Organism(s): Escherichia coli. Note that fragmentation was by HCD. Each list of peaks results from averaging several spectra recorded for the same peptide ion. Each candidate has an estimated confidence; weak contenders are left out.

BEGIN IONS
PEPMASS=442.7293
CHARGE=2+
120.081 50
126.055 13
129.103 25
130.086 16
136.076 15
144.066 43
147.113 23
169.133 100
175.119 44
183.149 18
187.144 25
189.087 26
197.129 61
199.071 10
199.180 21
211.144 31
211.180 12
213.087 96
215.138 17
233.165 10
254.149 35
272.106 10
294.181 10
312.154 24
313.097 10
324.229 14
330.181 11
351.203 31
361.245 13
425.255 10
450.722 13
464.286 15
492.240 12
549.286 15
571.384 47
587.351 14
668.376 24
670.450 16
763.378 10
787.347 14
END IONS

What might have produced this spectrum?
1. DTGFIGFK (0.99)

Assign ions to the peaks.
147.113 is y1, 294.181 is y2, 351.203 is y3, 464.286 is y4, 668.376 is y6, 129.103 is y1-H2O, 130.086 is y1-NH3, 199.071 is b2-H2O, 189.087 is a2, 120.081 is imm F

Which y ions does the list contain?
y1, y2, y3, y4 and y6.